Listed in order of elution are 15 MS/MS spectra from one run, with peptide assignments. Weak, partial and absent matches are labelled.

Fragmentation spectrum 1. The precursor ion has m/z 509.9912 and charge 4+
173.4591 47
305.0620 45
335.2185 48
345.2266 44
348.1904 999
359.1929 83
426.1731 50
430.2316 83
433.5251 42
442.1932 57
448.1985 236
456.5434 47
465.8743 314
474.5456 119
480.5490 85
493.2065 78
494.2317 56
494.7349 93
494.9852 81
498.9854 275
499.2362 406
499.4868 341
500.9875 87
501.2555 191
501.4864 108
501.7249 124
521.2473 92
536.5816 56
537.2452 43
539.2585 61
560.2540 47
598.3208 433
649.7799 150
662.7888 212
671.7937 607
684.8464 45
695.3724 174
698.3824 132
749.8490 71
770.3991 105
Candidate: [Carbamyl]-SHASLPSDHHETPPAAPDK
Confidence: 0.30
Close rivals: none of these [0.70]
Peak labels: 359.1929 y3 | 430.2316 y4 | 598.3208 y6 | 695.3724 y7 | 348.1904 y7(2+) | 749.8490 y14(2+) | 426.1731 b4 | 539.2585 b5 | 671.7937 b12(2+) | 448.1985 b12(3+) | 480.5490 b13(3+) | 536.5816 b15(3+) | 560.2540 b16(3+) | 521.2473 b5-H2O | 662.7888 b12-H2O(2+)

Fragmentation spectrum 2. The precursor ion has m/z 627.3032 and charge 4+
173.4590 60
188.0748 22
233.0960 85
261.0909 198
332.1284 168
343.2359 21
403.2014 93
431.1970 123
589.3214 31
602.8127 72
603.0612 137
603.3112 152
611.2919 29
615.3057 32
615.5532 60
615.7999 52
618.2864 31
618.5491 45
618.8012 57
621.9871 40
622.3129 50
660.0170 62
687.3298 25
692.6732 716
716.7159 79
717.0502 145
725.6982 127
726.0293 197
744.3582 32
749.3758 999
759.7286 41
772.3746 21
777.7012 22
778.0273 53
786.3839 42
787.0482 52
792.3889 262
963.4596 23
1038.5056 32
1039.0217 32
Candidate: MEAVPDTERKEEKPEVQS[Phospho]PVK
Confidence: 0.85
Close rivals: none of these [0.15]
Modified residues: phosphorylation on S18 | Chemical formula: C103H173N28O40PS | Calculated mass: 2505.1822 Da | Precursor mass error: +0.6 ppm
Peak labels: 343.2359 y3 | 963.4596 y8 | 1038.5056 y17(2+) | 692.6732 y17(3+) | 725.6982 y18(3+) | 749.3758 y19(3+) | 792.3889 y20(3+) | 261.0909 b2 | 332.1284 b3 | 431.1970 b4 | 772.3746 b13(2+) | 233.0960 a2 | 403.2014 a4 | 602.8127 precursor-H3PO4(4+) | 603.0612 precursor-H3PO4(4+) isotope | 603.3112 precursor-H3PO4(4+) 2nd isotope | 726.0293 y18(3+) isotope

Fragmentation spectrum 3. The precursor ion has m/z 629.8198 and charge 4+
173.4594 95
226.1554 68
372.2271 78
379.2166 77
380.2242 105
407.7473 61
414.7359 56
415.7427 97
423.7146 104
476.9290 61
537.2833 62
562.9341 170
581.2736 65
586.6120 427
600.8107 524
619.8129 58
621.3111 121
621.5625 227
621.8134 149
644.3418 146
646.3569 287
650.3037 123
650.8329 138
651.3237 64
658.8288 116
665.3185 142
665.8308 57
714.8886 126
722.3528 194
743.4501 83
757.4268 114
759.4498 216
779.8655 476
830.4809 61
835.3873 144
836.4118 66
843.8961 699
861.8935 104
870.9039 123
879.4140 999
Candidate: KP[Oxidation]YQLIAQDNEPEKPVADSETK
Confidence: 0.35
Close rivals: none of these [0.65]
Peak labels: 650.3037 y6 | 423.7146 y8(2+) | 600.8107 y11(2+) | 722.3528 y13(2+) | 779.8655 y14(2+) | 843.8961 y15(2+) | 562.9341 y15(3+) | 879.4140 y16(2+) | 586.6120 y16(3+) | 646.3569 b5 | 380.2242 b6(2+) | 830.4809 b7 | 415.7427 b7(2+) | 537.2833 b9(2+) | 658.8288 b11(2+) | 835.3873 y15-NH3(2+) | 870.9039 y16-NH3(2+) | 226.1554 internal KP

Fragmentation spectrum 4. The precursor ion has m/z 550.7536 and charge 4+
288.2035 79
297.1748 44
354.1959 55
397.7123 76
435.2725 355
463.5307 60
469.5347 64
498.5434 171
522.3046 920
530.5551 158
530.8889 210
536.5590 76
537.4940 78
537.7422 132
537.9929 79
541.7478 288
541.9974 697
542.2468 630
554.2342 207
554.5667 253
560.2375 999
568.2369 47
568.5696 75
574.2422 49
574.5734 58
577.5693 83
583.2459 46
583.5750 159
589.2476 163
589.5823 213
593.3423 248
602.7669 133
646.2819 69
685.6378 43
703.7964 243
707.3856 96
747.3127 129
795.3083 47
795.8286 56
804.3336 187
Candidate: KDPN[Deamidated]GVHPDDQSDSNASFLR
Confidence: 0.75
Close rivals: none of these [0.25]
Peak labels: 288.2035 y2 | 435.2725 y3 | 522.3046 y4 | 593.3423 y5 | 297.1748 y5(2+) | 707.3856 y6 | 354.1959 y6(2+) | 397.7123 y7(2+) | 602.7669 b11(2+) | 646.2819 b12(2+) | 703.7964 b13(2+) | 469.5347 b13(3+) | 747.3127 b14(2+) | 498.5434 b14(3+) | 804.3336 b15(2+) | 536.5590 b15(3+) | 560.2375 b16(3+) | 589.2476 b17(3+) | 589.5823 b17(3+) isotope

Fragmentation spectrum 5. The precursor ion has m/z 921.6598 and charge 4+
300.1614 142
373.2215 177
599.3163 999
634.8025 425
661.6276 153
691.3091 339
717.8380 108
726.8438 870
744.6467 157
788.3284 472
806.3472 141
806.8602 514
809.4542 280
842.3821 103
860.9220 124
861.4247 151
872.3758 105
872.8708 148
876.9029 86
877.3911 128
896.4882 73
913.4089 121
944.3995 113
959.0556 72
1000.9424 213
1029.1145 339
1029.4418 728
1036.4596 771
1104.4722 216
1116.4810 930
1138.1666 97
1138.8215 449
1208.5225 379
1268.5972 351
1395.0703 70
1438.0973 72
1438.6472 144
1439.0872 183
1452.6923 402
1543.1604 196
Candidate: HTSSSGAAEGASC[Carbamidomethyl]SERPAGSLAC[Carbamidomethyl]PSPN[Deamidated]C[Carbamidomethyl]SPLPETPR
Confidence: 0.85
Close rivals: none of these [0.15]
Modified residues: carbamidomethylation on C13, carbamidomethylation on C23, deamidation on N27 and carbamidomethylation on C28 | Chemical formula: C147H235N47O58S3 | Calculated mass: 3682.6046 Da | Precursor mass error: +1.5 ppm | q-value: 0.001
Peak labels: 373.2215 y3 | 599.3163 y5 | 300.1614 y5(2+) | 809.4542 y7 | 896.4882 y8 | 1268.5972 y11 | 634.8025 y11(2+) | 1452.6923 y13 | 726.8438 y13(2+) | 806.8602 y14(2+) | 842.3821 y15(2+) | 788.3284 b16(2+) | 872.3758 b18(2+) | 944.3995 b20(2+) | 1000.9424 b21(2+) | 1036.4596 b22(2+) | 691.3091 b22(3+) | 1116.4810 b23(2+) | 744.6467 b23(3+) | 1208.5225 b25(2+) | 1438.0973 b29(2+) | 959.0556 b29(3+) | 1543.1604 b31(2+) | 1029.1145 b31(3+) | 1104.4722 b33(3+) | 1138.1666 b34(3+) | 717.8380 y13-H2O(2+) | 872.8708 b18(2+) isotope | 1029.4418 b31(3+) isotope

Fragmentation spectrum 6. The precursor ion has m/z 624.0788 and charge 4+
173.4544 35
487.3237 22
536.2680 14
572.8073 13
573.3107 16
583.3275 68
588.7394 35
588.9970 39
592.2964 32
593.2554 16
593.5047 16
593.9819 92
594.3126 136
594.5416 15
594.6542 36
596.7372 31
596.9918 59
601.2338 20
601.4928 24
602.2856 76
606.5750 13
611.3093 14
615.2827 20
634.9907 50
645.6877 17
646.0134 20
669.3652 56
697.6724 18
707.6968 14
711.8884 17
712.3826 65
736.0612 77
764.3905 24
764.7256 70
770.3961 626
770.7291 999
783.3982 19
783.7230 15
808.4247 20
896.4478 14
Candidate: ALCAEADRLQQSHPLSASQIQVK
Confidence: 0.75
Close rivals: none of these [0.25]
Peak labels: 487.3237 y4 | 711.8884 y13(2+) | 645.6877 y17(3+) | 669.3652 y18(3+) | 712.3826 y19(3+) | 736.0612 y20(3+) | 770.3961 y21(3+) | 536.2680 b10(2+) | 896.4478 b17(2+) | 770.7291 y21(3+) isotope

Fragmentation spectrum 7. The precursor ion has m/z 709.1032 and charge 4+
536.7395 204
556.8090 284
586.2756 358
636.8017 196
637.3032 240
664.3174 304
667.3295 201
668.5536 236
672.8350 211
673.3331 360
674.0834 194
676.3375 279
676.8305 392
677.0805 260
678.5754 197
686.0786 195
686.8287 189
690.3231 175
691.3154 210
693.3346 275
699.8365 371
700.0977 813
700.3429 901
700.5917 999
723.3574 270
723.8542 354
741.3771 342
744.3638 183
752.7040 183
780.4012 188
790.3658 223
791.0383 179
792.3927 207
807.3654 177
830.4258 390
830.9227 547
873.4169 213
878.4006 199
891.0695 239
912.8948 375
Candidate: unassigned

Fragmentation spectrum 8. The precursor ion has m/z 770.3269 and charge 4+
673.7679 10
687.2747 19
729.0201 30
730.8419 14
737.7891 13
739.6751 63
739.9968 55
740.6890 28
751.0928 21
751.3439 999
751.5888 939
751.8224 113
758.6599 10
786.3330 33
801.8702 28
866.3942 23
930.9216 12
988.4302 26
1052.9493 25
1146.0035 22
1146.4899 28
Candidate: RGGGEDDVGEEDEEAAEAEAEAEEAERAR isolated at M+2
Confidence: 0.90
Modified residues: none | Chemical formula: C119H186N38O58 | Calculated mass: 3075.2773 Da | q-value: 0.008
Peak labels: 730.8419 y13(2+) | 801.8702 y15(2+) | 866.3942 y16(2+) | 930.9216 y17(2+) | 988.4302 y18(2+) | 1052.9493 y19(2+) | 1146.0035 y21(2+) | 687.2747 b7 | 786.3330 b8 | 737.7891 b14(2+)

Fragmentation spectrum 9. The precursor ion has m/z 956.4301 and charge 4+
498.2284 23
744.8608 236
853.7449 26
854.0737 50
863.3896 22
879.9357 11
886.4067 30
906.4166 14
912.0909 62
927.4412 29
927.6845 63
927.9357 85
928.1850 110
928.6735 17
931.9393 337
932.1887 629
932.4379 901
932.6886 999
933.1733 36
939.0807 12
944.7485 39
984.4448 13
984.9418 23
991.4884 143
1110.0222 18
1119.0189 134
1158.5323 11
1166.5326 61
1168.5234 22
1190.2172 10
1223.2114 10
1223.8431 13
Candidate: RPLAPEEEEDAGC[Carbamidomethyl]RDLESLS[Phospho]PREDPEMSTALSR
Confidence: 0.55
Close rivals: RPLAPEEEEDAGC[Carbamidomethyl]RDLES[Phospho]LSPREDPEMSTALSR [0.05]; none of these [0.40]
The doubt is over which residue is modified.
Peak labels, taking the likeliest candidate: 991.4884 y9 | 744.8608 y13(2+) | 886.4067 y23(3+) | 1166.5326 b10 | 863.3896 b15(2+) | 984.4448 b17(2+) | 906.4166 b23(3+) | 944.7485 b24(3+) | 1119.0189 b20-H3PO4(2+) | 931.9393 precursor-H3PO4(4+) | 932.1887 precursor-H3PO4(4+) isotope | 932.4379 precursor-H3PO4(4+) 2nd isotope | 932.6886 precursor-H3PO4(4+) 3rd isotope | 984.9418 b17(2+) isotope

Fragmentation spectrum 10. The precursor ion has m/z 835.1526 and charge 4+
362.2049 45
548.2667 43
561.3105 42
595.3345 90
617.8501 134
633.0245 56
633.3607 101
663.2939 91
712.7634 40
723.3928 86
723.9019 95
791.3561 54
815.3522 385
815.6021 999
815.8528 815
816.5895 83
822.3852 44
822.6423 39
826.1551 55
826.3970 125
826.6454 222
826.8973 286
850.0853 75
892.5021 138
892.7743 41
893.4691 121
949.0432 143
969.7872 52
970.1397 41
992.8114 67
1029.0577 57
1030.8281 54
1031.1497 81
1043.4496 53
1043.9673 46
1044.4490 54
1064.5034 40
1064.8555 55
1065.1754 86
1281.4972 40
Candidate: VVNSSRLEHVLPNPQLLC[Carbamidomethyl]C[Carbamidomethyl]DNTQN[Deamidated]DANTK
Confidence: 0.85
Close rivals: none of these [0.15]
Modified residues: carbamidomethylation on C18, carbamidomethylation on C19 and deamidation on N24 | Chemical formula: C137H225N43O50S2 | Calculated mass: 3336.5827 Da | Precursor mass error: -0.4 ppm | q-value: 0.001
Peak labels: 362.2049 y3 | 548.2667 y5 | 663.2939 y6 | 791.3561 y7 | 1281.4972 y11 | 561.3105 b10(2+) | 617.8501 b11(2+) | 723.3928 b13(2+) | 892.5021 b16(2+) | 595.3345 b16(3+) | 949.0432 b17(2+) | 633.0245 b17(3+) | 1029.0577 b18(2+) | 992.8114 b26(3+) | 1030.8281 b27(3+) | 1064.5034 b28(3+) | 712.7634 y12-NH3(2+) | 1043.4496 y18-H2O(2+) | 633.3607 b17(3+) isotope

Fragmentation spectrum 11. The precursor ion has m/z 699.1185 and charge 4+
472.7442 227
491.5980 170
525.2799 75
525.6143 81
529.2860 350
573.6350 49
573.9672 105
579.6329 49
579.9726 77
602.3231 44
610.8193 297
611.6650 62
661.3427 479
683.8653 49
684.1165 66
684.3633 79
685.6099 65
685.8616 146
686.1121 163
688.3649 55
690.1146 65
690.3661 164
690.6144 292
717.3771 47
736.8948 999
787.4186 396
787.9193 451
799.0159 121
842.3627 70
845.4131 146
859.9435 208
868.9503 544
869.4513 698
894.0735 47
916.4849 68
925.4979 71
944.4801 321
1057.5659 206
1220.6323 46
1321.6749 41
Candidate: no reliable match

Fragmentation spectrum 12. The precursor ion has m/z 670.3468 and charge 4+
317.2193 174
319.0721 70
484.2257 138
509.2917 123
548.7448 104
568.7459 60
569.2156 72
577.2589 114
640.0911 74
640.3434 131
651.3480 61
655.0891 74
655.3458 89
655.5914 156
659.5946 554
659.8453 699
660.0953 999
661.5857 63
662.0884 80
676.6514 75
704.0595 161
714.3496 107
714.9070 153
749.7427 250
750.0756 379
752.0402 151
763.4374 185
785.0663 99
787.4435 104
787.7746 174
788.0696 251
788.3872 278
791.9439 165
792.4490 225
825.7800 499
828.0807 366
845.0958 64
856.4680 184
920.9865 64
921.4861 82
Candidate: [Carbamyl]-C[Carbamidomethyl]DLHRLEEGPPVTTVLTREDGLK
Confidence: 0.35
Close rivals: none of these [0.65]
Peak labels: 317.2193 y3 | 714.9070 y13(2+) | 763.4374 y14(2+) | 509.2917 y14(3+) | 791.9439 y15(2+) | 856.4680 y16(2+) | 920.9865 y17(2+) | 704.0595 y19(3+) | 749.7427 y20(3+) | 787.4435 y21(3+) | 825.7800 y22(3+) | 319.0721 b2 | 569.2156 b4 | 484.2257 b7(2+) | 548.7448 b8(2+) | 577.2589 b9(2+) | 568.7459 b9-NH3(2+) | 750.0756 y20(3+) isotope | 787.7746 y21(3+) isotope | 792.4490 y15(2+) isotope | 921.4861 y17(2+) isotope

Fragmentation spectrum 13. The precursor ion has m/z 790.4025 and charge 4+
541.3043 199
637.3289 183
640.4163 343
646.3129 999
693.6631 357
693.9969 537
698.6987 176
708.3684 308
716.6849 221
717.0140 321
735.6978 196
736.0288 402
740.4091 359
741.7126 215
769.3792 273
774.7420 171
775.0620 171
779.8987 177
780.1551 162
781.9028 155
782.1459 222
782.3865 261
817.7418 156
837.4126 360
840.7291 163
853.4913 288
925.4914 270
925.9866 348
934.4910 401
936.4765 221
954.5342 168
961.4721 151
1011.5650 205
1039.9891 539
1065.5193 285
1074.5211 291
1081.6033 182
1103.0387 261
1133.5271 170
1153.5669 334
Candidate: not identified

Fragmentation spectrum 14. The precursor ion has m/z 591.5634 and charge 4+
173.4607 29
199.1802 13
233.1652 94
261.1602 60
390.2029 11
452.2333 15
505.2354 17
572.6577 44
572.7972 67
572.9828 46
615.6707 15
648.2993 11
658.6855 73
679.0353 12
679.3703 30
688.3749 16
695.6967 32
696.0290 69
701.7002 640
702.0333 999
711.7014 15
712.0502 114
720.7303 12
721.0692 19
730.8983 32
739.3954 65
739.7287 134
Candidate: FLEEEVRPLLKPYGN[Deamidated]EMAVK
Confidence: 0.65
Close rivals: none of these [0.35]
Peak labels: 505.2354 y9(2+) | 730.8983 y13(2+) | 572.6577 y15(3+) | 615.6707 y16(3+) | 658.6855 y17(3+) | 701.7002 y18(3+) | 739.3954 y19(3+) | 261.1602 b2 | 390.2029 b3 | 452.2333 b7(2+) | 233.1652 a2 | 702.0333 y18(3+) isotope | 739.7287 y19(3+) isotope

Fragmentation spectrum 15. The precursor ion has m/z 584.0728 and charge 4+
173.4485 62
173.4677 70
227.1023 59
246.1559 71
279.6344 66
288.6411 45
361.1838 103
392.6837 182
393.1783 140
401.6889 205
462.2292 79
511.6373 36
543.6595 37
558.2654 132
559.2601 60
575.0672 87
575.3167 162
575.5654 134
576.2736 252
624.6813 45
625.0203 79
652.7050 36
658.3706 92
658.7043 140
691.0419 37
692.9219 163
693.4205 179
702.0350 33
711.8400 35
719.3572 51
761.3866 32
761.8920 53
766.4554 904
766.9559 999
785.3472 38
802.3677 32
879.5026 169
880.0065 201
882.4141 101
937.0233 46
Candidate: VLVDVLHRPELLFPENTDAR
Confidence: 0.90
Modified residues: none | Chemical formula: C105H169N29O31 | Calculated mass: 2332.2539 Da | Precursor mass error: +3.5 ppm | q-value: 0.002 | Peptide ends: one end was not made by the enzyme
Peak labels: 246.1559 y2 | 361.1838 y3 | 462.2292 y4 | 576.2736 y5 | 288.6411 y5(2+) | 802.3677 y7 | 401.6889 y7(2+) | 692.9219 b12(2+) | 766.4554 b13(2+) | 543.6595 b14(3+) | 879.5026 b15(2+) | 624.6813 b16(3+) | 658.3706 b17(3+) | 558.2654 y5-H2O | 279.6344 y5-H2O(2+) | 785.3472 y7-NH3 | 392.6837 y7-H2O(2+) | 393.1783 y7-NH3(2+) | 227.1023 internal PE | 625.0203 b16(3+) isotope | 658.7043 b17(3+) isotope | 693.4205 b12(2+) isotope | 766.9559 b13(2+) isotope | 880.0065 b15(2+) isotope

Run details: The sample material stems from Mus musculus. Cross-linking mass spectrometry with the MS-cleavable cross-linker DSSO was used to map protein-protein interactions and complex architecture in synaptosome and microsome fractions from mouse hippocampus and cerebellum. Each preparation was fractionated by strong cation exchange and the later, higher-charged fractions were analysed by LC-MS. Recorded for this sample: run type: fraction series; strain: C57BL/6; material: cerebellum; extract: synaptosome fraction; treatment: DSSO cross-linking; fraction: SCX fraction 17. Proteins were digested with trypsin. These are CID spectra acquired on LTQ Orbitrap Elite.